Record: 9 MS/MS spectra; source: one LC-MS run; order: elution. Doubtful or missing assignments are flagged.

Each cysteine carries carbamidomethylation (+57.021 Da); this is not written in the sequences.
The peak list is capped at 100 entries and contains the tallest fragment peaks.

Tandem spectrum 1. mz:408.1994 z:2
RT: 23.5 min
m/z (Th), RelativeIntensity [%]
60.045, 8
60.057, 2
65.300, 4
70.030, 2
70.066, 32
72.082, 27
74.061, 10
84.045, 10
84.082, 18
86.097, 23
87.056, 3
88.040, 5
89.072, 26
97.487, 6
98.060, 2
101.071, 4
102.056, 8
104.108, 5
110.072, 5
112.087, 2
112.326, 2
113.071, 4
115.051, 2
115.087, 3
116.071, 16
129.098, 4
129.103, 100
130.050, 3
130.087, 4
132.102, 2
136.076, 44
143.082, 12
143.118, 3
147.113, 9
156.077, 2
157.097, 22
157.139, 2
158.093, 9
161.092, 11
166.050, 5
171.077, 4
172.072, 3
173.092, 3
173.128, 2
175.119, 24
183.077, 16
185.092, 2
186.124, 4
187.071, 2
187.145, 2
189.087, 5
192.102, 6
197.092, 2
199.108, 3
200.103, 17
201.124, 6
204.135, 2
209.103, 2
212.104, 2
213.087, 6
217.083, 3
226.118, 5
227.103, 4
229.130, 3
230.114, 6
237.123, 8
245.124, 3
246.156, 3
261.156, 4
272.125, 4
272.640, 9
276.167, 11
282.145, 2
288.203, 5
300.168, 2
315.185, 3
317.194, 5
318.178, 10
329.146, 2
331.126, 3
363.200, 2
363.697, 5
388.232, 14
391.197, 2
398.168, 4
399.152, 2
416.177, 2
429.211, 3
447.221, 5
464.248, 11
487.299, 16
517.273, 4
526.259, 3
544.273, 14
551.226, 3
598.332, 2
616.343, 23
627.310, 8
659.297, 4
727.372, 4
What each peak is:
| m/z | ion |
|---|---|
| 147.113 | y1 +K |
| 261.156 | y2 +N |
| 318.178 | y3 +G |
| 447.221 | y4 +E |
| 544.273 | y5 +P |
| 272.640 | y5^2 |
| 659.297 | y6 +D |
| 157.097 | b2 +GV |
| 272.125 | b3 +D |
| 130.087 | y1-NH3 |
| 300.168 | y3-H2O |
| 429.211 | y4-H2O |
| 526.259 | y5-H2O |
| 129.103 | a2 |
| 398.168 | internal PEGN |
| 399.152 | internal DPEG |
| 70.066 | immonium P |
| 72.082 | immonium V |
| 84.045 | immonium E-H2O |
| 84.082 | immonium K-NH3 |
| 87.056 | immonium N |
| 88.040 | immonium D |
| 102.056 | immonium E |
Likeliest peptide: GVDPEGNK
Est. probability: 90%
Not ruled out: none

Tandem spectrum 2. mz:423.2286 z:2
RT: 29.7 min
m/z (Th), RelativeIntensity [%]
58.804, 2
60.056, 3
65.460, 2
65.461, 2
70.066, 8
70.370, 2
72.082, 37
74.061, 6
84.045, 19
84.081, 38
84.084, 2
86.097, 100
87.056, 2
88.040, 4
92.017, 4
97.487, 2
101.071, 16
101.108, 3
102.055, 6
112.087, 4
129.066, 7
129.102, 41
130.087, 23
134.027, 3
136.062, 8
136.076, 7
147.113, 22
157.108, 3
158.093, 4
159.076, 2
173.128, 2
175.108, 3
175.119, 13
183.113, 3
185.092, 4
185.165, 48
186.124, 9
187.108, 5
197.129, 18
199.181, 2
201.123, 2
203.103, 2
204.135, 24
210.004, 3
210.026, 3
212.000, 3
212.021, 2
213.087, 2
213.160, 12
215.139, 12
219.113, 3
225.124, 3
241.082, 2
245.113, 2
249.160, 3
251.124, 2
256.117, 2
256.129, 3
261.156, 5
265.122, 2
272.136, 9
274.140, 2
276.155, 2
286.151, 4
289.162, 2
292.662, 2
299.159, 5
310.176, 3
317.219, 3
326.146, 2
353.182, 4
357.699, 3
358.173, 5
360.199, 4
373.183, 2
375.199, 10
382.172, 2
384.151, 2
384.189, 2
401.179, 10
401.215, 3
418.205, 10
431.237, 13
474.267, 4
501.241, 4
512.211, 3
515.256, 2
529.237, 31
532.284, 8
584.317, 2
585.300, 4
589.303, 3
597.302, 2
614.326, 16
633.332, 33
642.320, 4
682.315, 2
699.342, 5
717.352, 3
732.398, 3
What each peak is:
| m/z | ion |
|---|---|
| 147.113 | y1 +K |
| 204.135 | y2 +G |
| 317.219 | y3 +L |
| 272.136 | b2 +RD |
| 401.179 | b3 +E |
| 529.237 | b4 +Q |
| 265.122 | b4^2 |
| 642.320 | b5 +L |
| 699.342 | b6 +G |
| 129.102 | y1-H2O |
| 130.087 | y1-NH3 |
| 186.124 | y2-H2O |
| 187.108 | y2-NH3 |
| 384.151 | b3-NH3 |
| 512.211 | b4-NH3 |
| 256.117 | b4-H2O^2 |
| 682.315 | b6-NH3 |
| 373.183 | a3 |
| 501.241 | a4 |
| 614.326 | a5 |
| 84.045 | immonium E-H2O |
| 84.081 | immonium K-NH3 |
| 86.097 | immonium L/I |
| 88.040 | immonium D |
| 101.071 | immonium Q |
| 101.108 | immonium K |
| 102.055 | immonium E |
| 112.087 | immonium R-NH3 |
Likeliest peptide: RDEQLGK
Est. probability: 50%
Not ruled out: other 50%

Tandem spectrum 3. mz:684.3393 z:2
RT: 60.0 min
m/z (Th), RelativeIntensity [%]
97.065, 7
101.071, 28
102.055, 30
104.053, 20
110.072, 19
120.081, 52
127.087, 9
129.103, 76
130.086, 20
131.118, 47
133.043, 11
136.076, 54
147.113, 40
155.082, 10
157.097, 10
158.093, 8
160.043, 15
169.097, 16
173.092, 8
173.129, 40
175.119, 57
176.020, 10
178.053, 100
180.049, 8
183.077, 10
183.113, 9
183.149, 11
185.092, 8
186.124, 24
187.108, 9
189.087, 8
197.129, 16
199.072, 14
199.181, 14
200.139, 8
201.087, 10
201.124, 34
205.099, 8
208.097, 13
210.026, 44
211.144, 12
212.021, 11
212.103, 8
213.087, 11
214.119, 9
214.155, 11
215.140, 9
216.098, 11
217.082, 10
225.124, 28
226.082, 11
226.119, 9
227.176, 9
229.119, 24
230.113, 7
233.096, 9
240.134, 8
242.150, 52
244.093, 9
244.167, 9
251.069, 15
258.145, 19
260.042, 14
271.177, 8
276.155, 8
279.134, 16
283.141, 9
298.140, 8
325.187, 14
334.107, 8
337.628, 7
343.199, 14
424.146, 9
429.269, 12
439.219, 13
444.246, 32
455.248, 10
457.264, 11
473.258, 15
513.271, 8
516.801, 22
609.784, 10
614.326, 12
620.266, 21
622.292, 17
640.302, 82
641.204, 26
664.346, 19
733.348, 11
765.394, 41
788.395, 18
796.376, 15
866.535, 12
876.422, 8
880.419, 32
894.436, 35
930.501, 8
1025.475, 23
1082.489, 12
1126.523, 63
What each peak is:
| m/z | ion |
|---|---|
| 175.119 | y1 +R |
| 664.346 | y6 |
| 765.394 | y7 +T |
| 894.436 | y8 +E |
| 1025.475 | y9 +M |
| 1126.523 | y10 +T |
| 242.150 | b2 +LQ |
| 343.199 | b3 +T |
| 158.093 | y1-NH3 |
| 271.177 | y2-NH3 |
| 876.422 | y8-H2O |
| 225.124 | b2-NH3 |
| 325.187 | b3-H2O |
| 214.155 | a2 |
| 212.103 | internal GTA-H2O |
| 230.113 | internal GTA |
| 101.071 | immonium Q |
| 102.055 | immonium E |
| 104.053 | immonium M |
Likeliest peptide: LQTMETGTAM(ox)IR
Est. probability: 95%
Not ruled out: none

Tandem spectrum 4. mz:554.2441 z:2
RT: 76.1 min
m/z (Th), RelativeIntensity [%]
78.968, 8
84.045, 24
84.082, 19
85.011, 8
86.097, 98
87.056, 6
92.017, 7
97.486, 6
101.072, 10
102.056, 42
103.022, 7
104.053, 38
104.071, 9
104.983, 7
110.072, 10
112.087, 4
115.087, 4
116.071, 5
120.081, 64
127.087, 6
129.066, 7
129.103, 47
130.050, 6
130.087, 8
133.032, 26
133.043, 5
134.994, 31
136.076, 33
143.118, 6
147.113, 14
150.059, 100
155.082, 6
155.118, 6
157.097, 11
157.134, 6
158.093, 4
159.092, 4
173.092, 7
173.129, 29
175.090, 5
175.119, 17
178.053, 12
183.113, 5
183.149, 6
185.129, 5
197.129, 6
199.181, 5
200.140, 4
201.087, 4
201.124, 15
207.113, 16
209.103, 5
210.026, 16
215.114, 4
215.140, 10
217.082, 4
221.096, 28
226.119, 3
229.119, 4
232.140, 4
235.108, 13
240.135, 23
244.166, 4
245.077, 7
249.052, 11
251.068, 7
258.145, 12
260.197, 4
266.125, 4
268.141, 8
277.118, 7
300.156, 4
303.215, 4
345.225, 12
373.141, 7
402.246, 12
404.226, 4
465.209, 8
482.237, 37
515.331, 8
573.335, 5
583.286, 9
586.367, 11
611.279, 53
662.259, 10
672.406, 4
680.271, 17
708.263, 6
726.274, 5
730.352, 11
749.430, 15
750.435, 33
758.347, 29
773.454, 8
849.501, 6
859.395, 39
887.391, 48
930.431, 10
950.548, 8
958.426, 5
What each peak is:
| m/z | ion |
|---|---|
| 150.059 | y1 +M |
| 221.096 | y2 +A |
| 268.141 | b2 +(pyro)-QR |
| 482.237 | b4 +VD |
| 611.279 | b5 +E |
| 758.347 | b6 +F |
| 887.391 | b7 +E |
| 958.426 | b8 +A |
| 465.209 | b4-NH3 |
| 84.045 | a1 |
| 583.286 | a5 |
| 730.352 | a6 |
| 859.395 | a7 |
| 930.431 | a8 |
| 101.072 | immonium Q |
| 102.056 | immonium E |
| 104.053 | immonium M |
| 112.087 | immonium R-NH3 |
| 120.081 | immonium F |
Likeliest peptide: (pyro)-QRVDEFEAM
Est. probability: 99%
Not ruled out: none

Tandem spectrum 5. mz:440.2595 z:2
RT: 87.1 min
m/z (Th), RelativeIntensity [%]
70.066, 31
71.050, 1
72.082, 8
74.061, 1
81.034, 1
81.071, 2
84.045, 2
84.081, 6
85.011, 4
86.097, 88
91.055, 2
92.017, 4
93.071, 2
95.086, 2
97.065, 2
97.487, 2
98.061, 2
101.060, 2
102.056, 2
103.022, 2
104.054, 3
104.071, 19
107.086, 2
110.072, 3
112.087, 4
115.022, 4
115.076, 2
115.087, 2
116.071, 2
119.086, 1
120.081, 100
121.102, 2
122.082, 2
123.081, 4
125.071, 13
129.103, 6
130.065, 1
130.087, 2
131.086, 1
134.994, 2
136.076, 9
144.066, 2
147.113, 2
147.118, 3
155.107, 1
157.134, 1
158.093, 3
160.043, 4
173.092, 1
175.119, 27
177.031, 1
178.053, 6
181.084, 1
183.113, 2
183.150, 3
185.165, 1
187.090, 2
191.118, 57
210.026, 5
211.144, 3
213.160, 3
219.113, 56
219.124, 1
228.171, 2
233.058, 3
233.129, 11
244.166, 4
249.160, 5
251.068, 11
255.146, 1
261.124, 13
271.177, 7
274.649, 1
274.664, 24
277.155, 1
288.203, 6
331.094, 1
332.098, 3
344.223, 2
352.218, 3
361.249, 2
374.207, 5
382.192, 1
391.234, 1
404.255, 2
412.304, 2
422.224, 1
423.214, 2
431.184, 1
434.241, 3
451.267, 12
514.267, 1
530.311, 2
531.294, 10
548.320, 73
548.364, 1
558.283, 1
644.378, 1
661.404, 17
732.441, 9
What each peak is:
| m/z | ion |
|---|---|
| 175.119 | y1 +R |
| 288.203 | y2 +I |
| 451.267 | y3 +Y |
| 548.320 | y4 +P |
| 274.664 | y4^2 |
| 661.404 | y5 +L |
| 732.441 | y6 +A |
| 219.113 | b2 +FA |
| 158.093 | y1-NH3 |
| 271.177 | y2-NH3 |
| 434.241 | y3-NH3 |
| 530.311 | y4-H2O |
| 531.294 | y4-NH3 |
| 644.378 | y5-NH3 |
| 191.118 | a2 |
| 183.150 | internal LP-CO |
| 211.144 | internal LP |
| 233.129 | internal PY-CO |
| 249.160 | internal YI-CO |
| 261.124 | internal PY |
| 277.155 | internal YI |
| 374.207 | internal LPY |
| 70.066 | immonium P |
| 86.097 | immonium L/I |
| 112.087 | immonium R-NH3 |
| 120.081 | immonium F |
| 136.076 | immonium Y |
Likeliest peptide: FALPYIR
Est. probability: 45%
Not ruled out: FALPYLR 45%
The sequence fits with Ile and with Leu.

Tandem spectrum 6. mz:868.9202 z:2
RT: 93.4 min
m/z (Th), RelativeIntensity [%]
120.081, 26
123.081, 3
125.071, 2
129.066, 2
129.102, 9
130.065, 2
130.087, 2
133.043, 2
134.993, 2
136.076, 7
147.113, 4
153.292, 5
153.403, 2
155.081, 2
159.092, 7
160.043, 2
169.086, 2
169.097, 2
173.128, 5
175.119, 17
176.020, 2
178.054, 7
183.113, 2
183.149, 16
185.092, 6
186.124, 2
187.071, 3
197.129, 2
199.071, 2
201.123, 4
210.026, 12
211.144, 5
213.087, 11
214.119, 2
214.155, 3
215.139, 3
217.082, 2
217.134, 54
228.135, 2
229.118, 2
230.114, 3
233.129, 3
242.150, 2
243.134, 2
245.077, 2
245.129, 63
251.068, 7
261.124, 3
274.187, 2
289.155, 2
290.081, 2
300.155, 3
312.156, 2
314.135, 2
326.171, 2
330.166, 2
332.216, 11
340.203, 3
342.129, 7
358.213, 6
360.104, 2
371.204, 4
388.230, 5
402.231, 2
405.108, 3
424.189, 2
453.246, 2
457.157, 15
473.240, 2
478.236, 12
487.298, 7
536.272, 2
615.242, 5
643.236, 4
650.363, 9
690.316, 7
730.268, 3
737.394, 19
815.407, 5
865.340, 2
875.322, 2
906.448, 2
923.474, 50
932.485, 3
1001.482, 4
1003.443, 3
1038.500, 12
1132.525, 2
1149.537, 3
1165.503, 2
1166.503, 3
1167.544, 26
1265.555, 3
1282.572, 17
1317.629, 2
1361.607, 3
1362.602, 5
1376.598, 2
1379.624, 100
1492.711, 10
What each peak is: no ion series assigned
Likeliest peptide: not identified

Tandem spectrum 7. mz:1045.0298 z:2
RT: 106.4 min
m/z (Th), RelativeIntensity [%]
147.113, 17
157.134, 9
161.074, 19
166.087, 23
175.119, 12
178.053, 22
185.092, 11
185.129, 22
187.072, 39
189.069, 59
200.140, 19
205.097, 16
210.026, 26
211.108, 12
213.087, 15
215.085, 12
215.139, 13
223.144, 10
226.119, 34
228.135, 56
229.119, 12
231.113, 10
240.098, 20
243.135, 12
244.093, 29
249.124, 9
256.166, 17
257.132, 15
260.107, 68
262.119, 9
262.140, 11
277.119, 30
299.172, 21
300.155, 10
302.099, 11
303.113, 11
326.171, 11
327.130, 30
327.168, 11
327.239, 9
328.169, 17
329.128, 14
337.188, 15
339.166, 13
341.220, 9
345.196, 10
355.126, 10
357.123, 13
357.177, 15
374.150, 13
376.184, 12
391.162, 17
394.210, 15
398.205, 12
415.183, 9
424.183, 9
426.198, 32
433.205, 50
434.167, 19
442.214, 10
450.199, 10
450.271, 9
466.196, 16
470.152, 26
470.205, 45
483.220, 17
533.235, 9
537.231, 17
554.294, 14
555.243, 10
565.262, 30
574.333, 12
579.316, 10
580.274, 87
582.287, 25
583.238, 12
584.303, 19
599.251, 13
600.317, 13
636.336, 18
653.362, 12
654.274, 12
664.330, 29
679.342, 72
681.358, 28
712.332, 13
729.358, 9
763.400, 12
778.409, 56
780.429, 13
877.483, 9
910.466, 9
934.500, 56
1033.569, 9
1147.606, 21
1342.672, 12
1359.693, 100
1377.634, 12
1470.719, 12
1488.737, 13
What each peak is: no ion series assigned
Likeliest peptide: no peptide assigned
Part of the spectrum fits: GMALNLEPDNVGVVVFGNDK [z=2] - y1 147.113, b2 189.069, b3 260.107, y2 262.140, y3 376.184, y4 433.205, y5 580.274, b6 600.317, y6 679.342, b7 729.358, y7 778.409, y8 877.483, y9 934.500, y10 1033.569, y11 1147.606, y13 1359.693, y14 1488.737

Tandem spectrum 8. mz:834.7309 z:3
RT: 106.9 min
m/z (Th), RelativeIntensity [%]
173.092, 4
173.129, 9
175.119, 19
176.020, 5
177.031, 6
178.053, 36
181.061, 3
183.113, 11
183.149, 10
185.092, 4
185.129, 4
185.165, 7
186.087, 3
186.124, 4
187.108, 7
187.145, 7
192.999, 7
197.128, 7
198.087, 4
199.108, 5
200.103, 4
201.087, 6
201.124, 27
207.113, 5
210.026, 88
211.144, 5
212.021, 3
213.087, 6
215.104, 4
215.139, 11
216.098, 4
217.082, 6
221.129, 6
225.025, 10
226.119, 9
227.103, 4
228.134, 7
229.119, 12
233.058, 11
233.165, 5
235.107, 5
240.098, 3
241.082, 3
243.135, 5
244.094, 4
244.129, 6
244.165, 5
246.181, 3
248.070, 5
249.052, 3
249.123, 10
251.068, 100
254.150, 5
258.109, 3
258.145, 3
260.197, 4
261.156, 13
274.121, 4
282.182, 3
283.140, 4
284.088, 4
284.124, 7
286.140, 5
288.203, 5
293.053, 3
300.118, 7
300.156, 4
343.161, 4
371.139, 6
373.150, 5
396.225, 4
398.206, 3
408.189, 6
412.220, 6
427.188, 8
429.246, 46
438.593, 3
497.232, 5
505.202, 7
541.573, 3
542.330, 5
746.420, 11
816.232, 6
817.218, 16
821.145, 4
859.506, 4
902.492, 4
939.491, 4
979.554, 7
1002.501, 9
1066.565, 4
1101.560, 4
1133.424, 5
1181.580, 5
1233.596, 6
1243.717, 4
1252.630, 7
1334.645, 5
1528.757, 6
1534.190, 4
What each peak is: no ion series assigned
Likeliest peptide: not identified

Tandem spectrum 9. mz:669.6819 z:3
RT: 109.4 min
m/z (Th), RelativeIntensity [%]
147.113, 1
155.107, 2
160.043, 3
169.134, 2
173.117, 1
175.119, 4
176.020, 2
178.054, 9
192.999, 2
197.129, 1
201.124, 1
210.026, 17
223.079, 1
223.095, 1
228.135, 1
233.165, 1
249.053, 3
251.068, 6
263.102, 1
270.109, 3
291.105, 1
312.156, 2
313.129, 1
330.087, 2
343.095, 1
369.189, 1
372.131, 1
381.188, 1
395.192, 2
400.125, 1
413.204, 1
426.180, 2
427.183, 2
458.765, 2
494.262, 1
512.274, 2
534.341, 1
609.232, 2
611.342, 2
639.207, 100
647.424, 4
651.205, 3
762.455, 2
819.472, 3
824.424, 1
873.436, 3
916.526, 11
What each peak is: no ion series assigned
Likeliest peptide: none found

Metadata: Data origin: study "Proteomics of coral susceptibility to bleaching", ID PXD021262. Experimental condition: organism: Montipora capitata; material: coral tissue and skeletal matrix. The digestion used trypsin. The instrument was Q Exactive, and the fragmentation method was HCD.